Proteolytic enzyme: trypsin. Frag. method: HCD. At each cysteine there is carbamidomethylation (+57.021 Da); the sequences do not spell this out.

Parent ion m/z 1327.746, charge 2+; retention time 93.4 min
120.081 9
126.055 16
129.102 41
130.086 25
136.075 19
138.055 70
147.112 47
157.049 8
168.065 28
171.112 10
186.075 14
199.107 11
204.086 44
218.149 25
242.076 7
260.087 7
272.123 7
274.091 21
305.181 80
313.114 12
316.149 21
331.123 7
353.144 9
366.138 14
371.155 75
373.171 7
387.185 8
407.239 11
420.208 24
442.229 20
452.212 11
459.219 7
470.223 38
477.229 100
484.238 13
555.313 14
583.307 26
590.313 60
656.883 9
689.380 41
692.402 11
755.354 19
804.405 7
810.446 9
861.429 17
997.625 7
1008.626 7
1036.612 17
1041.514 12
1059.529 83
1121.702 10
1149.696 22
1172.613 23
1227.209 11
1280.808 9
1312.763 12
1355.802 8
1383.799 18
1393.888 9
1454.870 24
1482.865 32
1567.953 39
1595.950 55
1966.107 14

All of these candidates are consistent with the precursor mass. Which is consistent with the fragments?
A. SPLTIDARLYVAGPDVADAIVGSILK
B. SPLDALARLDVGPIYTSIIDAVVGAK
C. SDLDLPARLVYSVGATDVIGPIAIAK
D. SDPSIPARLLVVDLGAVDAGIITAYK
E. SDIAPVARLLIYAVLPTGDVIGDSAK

The answer is E. Counting the matched b and y ions gives 1 for A, 3 for B, 3 for C, 1 for D and 24 for E.

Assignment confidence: 0.99
Peak identities:
- 129.102: y1-H2O
- 130.086: y1-NH3
- 136.075: Y immonium
- 147.112: y1
- 171.112: internal-VA
- 199.107: internal-PT
- 218.149: y2
- 242.076: internal-GDS-H2O
- 260.087: internal-GDS
- 272.123: internal-GDV
- 305.181: y3
- 316.149: b3
- 331.123: internal-GDSA
- 371.155: internal-PTGD
- 373.171: internal-TGDV
- 387.185: b4
- 420.208: y4
- 459.219: y5-H2O
- 470.223: internal-PTGDV
- 477.229: y5
- 484.238: b5
- 555.313: a6
- 583.307: b6
- 590.313: y6
- 689.380: y7
- 692.402: b13 2+
- 804.405: y8
- 810.446: b8
- 861.429: y9
- 1036.612: b10
- 1041.514: y11-H2O
- 1059.529: y11
- 1121.702: a11
- 1149.696: b11
- 1172.613: y12
- 1312.763: b12
- 1355.802: a13
- 1383.799: b13
- 1454.870: a14
- 1482.865: b14
- 1567.953: a15
- 1595.950: b15
- 1966.107: b19